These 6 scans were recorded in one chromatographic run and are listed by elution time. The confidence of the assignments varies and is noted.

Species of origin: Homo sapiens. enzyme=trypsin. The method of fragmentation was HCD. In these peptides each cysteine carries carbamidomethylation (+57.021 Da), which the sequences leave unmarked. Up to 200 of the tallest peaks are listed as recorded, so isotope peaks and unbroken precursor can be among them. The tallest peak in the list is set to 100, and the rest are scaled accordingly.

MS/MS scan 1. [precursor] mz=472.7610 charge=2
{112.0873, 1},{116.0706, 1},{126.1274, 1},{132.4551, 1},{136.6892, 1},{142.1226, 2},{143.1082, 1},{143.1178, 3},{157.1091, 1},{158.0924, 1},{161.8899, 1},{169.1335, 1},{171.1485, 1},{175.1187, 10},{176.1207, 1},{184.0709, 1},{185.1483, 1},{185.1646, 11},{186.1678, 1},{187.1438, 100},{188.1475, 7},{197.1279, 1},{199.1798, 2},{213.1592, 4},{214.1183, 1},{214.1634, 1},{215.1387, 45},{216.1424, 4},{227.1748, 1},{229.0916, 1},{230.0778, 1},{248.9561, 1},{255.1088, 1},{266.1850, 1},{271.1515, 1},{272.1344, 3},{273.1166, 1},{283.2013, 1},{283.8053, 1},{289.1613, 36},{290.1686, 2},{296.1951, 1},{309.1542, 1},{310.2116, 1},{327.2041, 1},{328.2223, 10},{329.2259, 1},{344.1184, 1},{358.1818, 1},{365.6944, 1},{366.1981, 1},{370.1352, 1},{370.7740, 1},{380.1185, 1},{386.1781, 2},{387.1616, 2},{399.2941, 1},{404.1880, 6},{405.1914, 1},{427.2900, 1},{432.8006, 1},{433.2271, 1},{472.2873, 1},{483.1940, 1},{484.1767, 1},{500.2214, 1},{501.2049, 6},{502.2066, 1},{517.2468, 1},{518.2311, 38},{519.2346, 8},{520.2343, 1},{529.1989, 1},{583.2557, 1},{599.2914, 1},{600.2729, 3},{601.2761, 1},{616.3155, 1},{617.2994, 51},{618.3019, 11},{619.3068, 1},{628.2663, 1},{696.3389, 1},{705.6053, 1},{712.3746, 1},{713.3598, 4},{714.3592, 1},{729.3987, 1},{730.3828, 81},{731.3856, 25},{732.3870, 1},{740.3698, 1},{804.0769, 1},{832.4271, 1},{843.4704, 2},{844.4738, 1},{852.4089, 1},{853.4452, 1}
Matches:
#1 TLLVNN(+0.98)NR: confident
Formula: C39H69N13O14; Observed mass: 943.507 Da; Residues whose order the peaks leave open: none
What each peak is:
- Imm-R-NH3, 112.0873
- y1-H2O, 157.1091
- y1-NH3, 158.0924
- y1, 175.1187
- y1 iso1, 176.1207
- internal-LV-CO, 185.1646
- internal-LV-CO iso1, 186.1678
- a2, 187.1438
- a2 iso1, 188.1475
- b2-H2O, 197.1279
- internal-LL-CO, 199.1798
- internal-LV, 213.1592
- internal-VN, 214.1183
- internal-LV iso1, 214.1634
- b2, 215.1387
- b2 iso1, 216.1424
- internal-LL, 227.1748
- internal-NN(+0.98), 230.0778
- y2-H2O, 271.1515
- y2-NH3, 272.1344
- y2, 289.1613
- y5^2, 309.1542
- b3-H2O, 310.2116
- internal-LVN, 327.2041
- b3, 328.2223
- b3 iso1, 329.2259
- internal-NN(+0.98)N, 344.1184
- y6^2, 365.6944
- y6^2 iso1, 366.1981
- y3-H2O, 386.1781
- y3-NH3, 387.1616
- a4, 399.2941
- y3, 404.1880
- y3 iso1, 405.1914
- b4, 427.2900
- y4-H2O, 500.2214
- y4-NH3, 501.2049
- y4-NH3 iso1, 502.2066
- y4, 518.2311
- y4 iso1, 519.2346
- y4 iso2, 520.2343
- y5-NH3, 600.2729
- y5-NH3 iso1, 601.2761
- y5, 617.2994
- y5 iso1, 618.3019
- y5 iso2, 619.3068
- y6-NH3, 713.3598
- y6-NH3 iso1, 714.3592
- y6, 730.3828
- y6 iso1, 731.3856
- y6 iso2, 732.3870
- y7, 843.4704
- y7 iso1, 844.4738

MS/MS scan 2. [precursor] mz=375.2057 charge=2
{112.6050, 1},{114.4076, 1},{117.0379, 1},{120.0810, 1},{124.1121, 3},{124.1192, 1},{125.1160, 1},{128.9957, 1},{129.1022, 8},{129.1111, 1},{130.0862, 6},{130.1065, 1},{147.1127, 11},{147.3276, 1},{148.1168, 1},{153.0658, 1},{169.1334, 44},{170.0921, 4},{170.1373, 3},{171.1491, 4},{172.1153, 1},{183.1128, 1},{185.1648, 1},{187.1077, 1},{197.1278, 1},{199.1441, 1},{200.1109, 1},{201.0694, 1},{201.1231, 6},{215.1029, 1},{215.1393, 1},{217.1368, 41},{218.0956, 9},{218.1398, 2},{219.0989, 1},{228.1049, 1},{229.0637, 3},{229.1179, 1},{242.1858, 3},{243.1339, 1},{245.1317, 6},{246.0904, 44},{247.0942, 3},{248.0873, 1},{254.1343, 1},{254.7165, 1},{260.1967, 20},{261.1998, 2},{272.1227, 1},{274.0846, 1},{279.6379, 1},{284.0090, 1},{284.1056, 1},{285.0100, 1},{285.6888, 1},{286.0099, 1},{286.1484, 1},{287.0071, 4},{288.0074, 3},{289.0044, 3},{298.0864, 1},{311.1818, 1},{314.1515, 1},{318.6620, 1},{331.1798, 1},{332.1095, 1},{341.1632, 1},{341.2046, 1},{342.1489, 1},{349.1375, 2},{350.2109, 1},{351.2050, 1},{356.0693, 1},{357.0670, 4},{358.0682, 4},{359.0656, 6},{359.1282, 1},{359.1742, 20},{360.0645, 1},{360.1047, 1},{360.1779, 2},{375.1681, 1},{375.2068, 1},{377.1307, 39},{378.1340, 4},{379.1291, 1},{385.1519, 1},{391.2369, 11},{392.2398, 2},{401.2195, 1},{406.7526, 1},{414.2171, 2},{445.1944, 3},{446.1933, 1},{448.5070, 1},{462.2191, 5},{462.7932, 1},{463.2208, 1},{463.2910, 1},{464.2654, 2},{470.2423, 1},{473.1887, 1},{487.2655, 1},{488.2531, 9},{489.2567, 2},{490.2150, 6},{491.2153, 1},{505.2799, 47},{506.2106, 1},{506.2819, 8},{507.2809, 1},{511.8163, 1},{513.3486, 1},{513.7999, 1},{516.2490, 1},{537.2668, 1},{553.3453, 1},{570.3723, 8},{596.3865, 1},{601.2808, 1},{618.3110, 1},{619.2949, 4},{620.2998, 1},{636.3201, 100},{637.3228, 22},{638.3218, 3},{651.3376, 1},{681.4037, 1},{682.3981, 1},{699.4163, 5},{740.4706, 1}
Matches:
#1 IMNMIK: confident
Formula: C32H60N8O8S2; Observed mass: 748.397 Da; Residues whose order the peaks leave open: none
What each peak is:
- y1-H2O, 129.1022
- y1-NH3, 130.0862
- y1-H2O iso1, 130.1065
- y1, 147.1127
- y1 iso1, 148.1168
- a2, 217.1368
- internal-MN-CO, 218.0956
- a2 iso1, 218.1398
- internal-MN-CO iso1, 219.0989
- y2-H2O, 242.1858
- b2, 245.1317
- internal-MN, 246.0904
- internal-MN iso1, 247.0942
- y2, 260.1967
- y2 iso1, 261.1998
- y5^2, 318.6620
- a3, 331.1798
- b3-H2O, 341.1632
- b3-NH3, 342.1489
- b3, 359.1742
- b3 iso1, 360.1779
- p^2, 375.2068
- internal-MNM, 377.1307
- internal-MNM iso1, 378.1340
- y3, 391.2369
- y3 iso1, 392.2398
- a4, 462.2191
- a4 iso1, 463.2208
- b4-NH3, 473.1887
- y4-H2O, 487.2655
- y4-NH3, 488.2531
- y4-NH3 iso1, 489.2567
- b4, 490.2150
- b4 iso1, 491.2153
- y4, 505.2799
- y4 iso1, 506.2819
- y4 iso2, 507.2809
- y5-NH3, 619.2949
- y5-NH3 iso1, 620.2998
- y5, 636.3201
- y5 iso1, 637.3228
- y5 iso2, 638.3218

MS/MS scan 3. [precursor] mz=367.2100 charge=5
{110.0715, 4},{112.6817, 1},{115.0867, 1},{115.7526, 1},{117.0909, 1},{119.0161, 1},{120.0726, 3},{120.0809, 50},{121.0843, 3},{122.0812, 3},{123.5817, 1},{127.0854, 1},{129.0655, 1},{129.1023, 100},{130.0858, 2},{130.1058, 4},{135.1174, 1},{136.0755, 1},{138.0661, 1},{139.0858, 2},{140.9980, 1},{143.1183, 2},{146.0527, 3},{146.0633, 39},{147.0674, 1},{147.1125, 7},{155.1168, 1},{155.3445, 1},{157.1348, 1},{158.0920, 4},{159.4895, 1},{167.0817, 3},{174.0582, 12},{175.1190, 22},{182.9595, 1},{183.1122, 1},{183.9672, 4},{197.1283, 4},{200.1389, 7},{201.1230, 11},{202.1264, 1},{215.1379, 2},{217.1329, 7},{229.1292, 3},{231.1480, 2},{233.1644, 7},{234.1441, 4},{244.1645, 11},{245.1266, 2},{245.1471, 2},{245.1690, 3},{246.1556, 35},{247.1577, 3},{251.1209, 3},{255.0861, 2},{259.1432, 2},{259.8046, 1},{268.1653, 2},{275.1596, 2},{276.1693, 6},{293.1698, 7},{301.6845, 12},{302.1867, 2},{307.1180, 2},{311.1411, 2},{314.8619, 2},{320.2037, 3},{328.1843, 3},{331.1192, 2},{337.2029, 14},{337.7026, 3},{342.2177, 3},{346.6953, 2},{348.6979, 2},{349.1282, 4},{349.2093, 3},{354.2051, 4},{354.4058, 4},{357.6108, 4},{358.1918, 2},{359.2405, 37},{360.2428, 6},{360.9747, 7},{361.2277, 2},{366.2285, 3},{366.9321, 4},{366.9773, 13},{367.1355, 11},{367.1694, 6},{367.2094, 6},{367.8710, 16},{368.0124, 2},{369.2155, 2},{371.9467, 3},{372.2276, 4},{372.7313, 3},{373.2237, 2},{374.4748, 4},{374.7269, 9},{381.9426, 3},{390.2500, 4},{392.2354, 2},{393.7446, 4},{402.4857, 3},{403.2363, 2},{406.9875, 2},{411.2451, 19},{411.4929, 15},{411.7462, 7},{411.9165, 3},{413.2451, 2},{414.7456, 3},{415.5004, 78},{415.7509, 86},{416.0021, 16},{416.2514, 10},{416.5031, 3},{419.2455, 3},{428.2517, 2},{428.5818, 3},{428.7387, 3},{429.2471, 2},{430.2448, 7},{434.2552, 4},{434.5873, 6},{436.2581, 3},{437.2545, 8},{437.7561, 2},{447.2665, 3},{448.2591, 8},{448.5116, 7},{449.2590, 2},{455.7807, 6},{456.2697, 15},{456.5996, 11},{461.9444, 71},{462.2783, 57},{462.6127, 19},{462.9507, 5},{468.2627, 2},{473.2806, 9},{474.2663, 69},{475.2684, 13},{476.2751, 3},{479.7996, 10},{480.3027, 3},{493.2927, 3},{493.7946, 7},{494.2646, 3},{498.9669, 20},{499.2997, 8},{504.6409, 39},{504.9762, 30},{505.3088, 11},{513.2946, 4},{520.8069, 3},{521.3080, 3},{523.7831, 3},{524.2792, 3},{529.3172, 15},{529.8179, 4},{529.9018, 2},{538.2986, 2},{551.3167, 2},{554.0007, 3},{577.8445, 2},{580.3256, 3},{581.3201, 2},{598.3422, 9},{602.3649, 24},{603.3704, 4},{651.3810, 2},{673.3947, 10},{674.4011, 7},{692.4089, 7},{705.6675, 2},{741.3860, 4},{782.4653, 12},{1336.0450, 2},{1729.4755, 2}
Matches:
#1 (+42.01)-MFKGKRGAQLAKDIAR: fairly confident
Formula: C80H138N26O21S; Observed mass: 1831.014 Da; Residues whose order the peaks leave open: G4-G7, A8-Q9
What each peak is:
- Imm-F, 120.0809
- Imm-F iso1, 121.0843
- y2^2, 123.5817
- internal-GA, 129.0655
- a1, 146.0633
- a1 iso1, 147.0674
- y1-NH3, 158.0920
- b1, 174.0582
- y1, 175.1190
- internal-AK, 200.1389
- y2-NH3, 229.1292
- y2, 246.1556
- y2 iso1, 247.1577
- internal-FK, 276.1693
- y5-NH3^2, 293.1698
- y5^2, 301.6845
- y5^2 iso1, 302.1867
- y6^2, 337.2029
- y6^2 iso1, 337.7026
- y3, 359.2405
- y3 iso1, 360.2428
- p^5, 367.2094
- y7^2, 393.7446
- internal-LAKD, 428.2517
- y13^3, 461.9444
- y13^3 iso1, 462.2783
- y13^3 iso2, 462.6127
- y13^3 iso3, 462.9507
- y4, 474.2663
- y4 iso1, 475.2684
- y4 iso2, 476.2751
- y9^2, 493.2927
- y14^3, 504.6409
- y14^3 iso1, 504.9762
- y14^3 iso2, 505.3088
- y10-NH3^2, 513.2946
- b9^2, 523.7831
- b10^2, 580.3256
- y5, 602.3649
- y5 iso1, 603.3704
- y6, 673.3947
- y6 iso1, 674.4011
- y13^2, 692.4089

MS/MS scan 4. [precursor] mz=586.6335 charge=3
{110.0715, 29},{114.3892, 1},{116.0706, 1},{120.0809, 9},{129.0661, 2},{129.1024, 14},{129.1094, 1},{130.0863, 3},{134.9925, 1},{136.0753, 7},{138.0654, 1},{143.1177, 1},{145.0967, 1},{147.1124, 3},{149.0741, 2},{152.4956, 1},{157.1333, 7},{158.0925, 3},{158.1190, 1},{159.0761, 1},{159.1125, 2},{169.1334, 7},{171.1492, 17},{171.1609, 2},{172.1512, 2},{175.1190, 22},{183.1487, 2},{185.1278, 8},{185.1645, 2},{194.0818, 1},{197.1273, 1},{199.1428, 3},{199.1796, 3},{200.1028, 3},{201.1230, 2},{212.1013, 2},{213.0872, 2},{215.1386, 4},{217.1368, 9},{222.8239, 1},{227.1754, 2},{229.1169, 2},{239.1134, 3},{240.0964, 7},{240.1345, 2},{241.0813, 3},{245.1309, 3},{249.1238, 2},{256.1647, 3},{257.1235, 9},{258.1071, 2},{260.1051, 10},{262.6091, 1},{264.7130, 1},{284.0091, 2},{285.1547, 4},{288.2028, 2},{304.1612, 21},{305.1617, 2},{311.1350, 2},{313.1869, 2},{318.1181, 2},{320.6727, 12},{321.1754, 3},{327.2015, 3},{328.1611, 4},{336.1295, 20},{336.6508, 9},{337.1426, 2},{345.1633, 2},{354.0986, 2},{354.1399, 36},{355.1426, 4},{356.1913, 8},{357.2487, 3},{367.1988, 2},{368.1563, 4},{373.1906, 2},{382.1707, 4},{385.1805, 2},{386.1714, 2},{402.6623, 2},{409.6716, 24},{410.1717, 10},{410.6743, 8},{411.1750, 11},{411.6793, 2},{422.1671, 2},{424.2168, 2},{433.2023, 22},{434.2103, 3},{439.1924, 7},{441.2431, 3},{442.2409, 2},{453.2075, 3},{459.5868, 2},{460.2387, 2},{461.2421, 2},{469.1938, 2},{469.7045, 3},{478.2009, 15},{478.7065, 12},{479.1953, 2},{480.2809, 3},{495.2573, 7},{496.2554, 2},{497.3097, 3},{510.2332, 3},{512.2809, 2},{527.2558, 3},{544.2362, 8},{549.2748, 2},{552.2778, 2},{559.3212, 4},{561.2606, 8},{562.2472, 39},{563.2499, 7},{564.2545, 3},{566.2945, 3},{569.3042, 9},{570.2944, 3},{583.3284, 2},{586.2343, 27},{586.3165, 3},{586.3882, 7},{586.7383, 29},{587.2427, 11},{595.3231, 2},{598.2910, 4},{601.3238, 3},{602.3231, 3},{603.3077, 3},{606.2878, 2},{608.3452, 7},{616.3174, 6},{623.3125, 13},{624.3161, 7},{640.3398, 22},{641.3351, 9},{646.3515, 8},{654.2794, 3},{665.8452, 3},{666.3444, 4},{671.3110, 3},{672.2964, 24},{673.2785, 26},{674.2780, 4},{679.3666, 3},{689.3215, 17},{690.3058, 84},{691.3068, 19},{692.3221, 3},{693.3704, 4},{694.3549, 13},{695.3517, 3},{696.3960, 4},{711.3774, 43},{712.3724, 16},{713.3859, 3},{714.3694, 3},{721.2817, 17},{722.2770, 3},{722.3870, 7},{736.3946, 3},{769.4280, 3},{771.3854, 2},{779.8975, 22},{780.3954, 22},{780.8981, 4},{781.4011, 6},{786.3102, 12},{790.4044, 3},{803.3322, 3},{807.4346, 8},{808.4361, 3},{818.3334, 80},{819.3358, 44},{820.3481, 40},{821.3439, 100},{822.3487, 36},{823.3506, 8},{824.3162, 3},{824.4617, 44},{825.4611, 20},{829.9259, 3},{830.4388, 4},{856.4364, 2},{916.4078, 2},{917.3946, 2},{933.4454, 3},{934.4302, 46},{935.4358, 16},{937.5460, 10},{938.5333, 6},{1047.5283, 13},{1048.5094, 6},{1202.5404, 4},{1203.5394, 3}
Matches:
#1 LAQQQAALLMQQ(+0.98)EER: fairly confident
#2 LAQQQAALLMQ(+0.98)QEER: doubtful
Formula: C73H124N22O26S; Observed mass: 1756.879 Da; Residues whose order the peaks leave open: L1-A2
What each peak is for the first candidate:
- a2, 157.1333
- y1-NH3, 158.0925
- y1, 175.1190
- b2, 185.1278
- internal-LL-CO, 199.1796
- internal-AQ, 200.1028
- internal-LM-CO, 217.1368
- internal-LL, 227.1754
- internal-LM, 245.1309
- internal-AAL, 256.1647
- internal-QQ, 257.1235
- internal-QQ(+0.98), 258.1071
- internal-MQ, 260.1051
- y2, 304.1612
- y2 iso1, 305.1617
- b3, 313.1869
- internal-AQQ, 328.1611
- y5-H2O^2, 336.6508
- y5-NH3^2, 337.1426
- internal-LMQ, 373.1906
- internal-QQQ, 385.1805
- y6-NH3^2, 402.6623
- y6^2, 411.1750
- y6^2 iso1, 411.6793
- b4-NH3, 424.2168
- y3, 433.2023
- b4, 441.2431
- y4-H2O, 544.2362
- b5-NH3, 552.2778
- y4, 562.2472
- y4 iso1, 563.2499
- y4 iso2, 564.2545
- b5, 569.3042
- b6-NH3, 623.3125
- b6-NH3 iso1, 624.3161
- b6, 640.3398
- y5-H2O, 672.2964
- y5-NH3, 673.2785
- y5-NH3 iso1, 674.2780
- y5, 690.3058
- y5 iso1, 691.3068
- b7-H2O, 693.3704
- b7-NH3, 694.3549
- b7-NH3 iso1, 695.3517
- b7, 711.3774
- y6-H2O, 803.3322
- b8-NH3, 807.4346
- b8-NH3 iso1, 808.4361
- y6, 821.3439
- y6 iso1, 822.3487
- y6 iso2, 823.3506
- b8, 824.4617
- b8 iso1, 825.4611
- y7-NH3, 917.3946
- y7, 934.4302
- y7 iso1, 935.4358
- b9, 937.5460

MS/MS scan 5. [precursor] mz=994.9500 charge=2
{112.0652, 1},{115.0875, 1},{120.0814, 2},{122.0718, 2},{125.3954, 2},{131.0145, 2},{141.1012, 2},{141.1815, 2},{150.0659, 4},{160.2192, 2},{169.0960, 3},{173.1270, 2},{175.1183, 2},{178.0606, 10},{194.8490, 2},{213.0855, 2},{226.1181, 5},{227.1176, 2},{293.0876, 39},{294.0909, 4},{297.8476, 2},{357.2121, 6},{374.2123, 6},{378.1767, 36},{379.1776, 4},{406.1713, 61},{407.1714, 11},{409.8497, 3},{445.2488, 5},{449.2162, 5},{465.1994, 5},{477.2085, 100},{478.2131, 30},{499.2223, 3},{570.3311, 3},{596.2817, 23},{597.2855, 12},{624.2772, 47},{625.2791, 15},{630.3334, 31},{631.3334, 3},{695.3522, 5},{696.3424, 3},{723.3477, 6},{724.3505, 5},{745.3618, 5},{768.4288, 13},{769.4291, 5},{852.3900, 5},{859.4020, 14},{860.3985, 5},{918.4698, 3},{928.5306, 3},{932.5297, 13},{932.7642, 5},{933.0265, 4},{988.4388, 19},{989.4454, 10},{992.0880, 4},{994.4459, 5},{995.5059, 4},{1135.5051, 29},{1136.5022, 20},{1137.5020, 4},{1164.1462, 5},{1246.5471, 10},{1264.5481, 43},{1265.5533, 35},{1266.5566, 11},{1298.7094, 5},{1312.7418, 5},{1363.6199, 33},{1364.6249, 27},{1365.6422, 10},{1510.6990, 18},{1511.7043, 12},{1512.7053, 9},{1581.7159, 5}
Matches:
#1 (+42.01)-HDIAFVEFENDGQAGAAR: fairly confident
Formula: C86H125N25O30; Observed mass: 1987.885 Da; Residues whose order the peaks leave open: H1-I3, G12-Q13, G15-A17
What each peak is:
- Imm-F, 120.0814
- y1, 175.1183
- y4, 374.2123
- y5, 445.2488
- y7, 630.3334
- y7 iso1, 631.3334
- y8, 745.3618
- y9, 859.4020
- y9 iso1, 860.3985
- y10, 988.4388
- y10 iso1, 989.4454
- y11, 1135.5051
- y11 iso1, 1136.5022
- y11 iso2, 1137.5020
- y12-H2O, 1246.5471
- y12, 1264.5481
- y12 iso1, 1265.5533
- y12 iso2, 1266.5566
- y13, 1363.6199
- y13 iso1, 1364.6249
- y14, 1510.6990
- y14 iso1, 1511.7043
- y14 iso2, 1512.7053
- y15, 1581.7159

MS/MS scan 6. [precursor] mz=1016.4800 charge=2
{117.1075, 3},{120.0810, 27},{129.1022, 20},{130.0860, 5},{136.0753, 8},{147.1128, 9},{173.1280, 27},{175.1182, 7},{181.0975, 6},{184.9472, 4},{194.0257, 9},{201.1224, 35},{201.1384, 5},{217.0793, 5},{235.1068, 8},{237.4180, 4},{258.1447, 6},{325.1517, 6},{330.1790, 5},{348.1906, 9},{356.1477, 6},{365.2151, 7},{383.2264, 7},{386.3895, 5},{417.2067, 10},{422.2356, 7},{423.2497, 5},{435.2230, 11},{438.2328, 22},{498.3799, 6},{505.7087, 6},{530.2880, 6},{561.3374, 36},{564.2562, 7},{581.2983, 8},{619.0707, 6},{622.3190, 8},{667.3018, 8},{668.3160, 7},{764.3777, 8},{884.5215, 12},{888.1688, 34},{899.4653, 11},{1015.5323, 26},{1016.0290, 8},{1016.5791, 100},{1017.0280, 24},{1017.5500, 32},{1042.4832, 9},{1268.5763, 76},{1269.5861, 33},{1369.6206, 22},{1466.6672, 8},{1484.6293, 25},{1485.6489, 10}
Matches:
#1 SIFSLDTPEQYQ(+0.98)EAFQK: tentative
#2 SIFSLDTPEQ(+0.98)YQEAFQK: tentative
Observed mass: 2030.945 Da
What each peak is for the first candidate:
- Imm-F, 120.0810
- y1-H2O, 129.1022
- y1-NH3, 130.0860
- Imm-Y, 136.0753
- y1, 147.1128
- a2, 173.1280
- b2, 201.1224
- internal-DT, 217.0793
- internal-FS, 235.1068
- y2-NH3, 258.1447
- b3-H2O, 330.1790
- b3, 348.1906
- b4-H2O, 417.2067
- y3, 422.2356
- b4, 435.2230
- b5-H2O, 530.2880
- y5, 622.3190
- b7, 764.3777
- y8, 1042.4832
- y10, 1268.5763
- y10 iso1, 1269.5861
- y11, 1369.6206
- y12, 1484.6293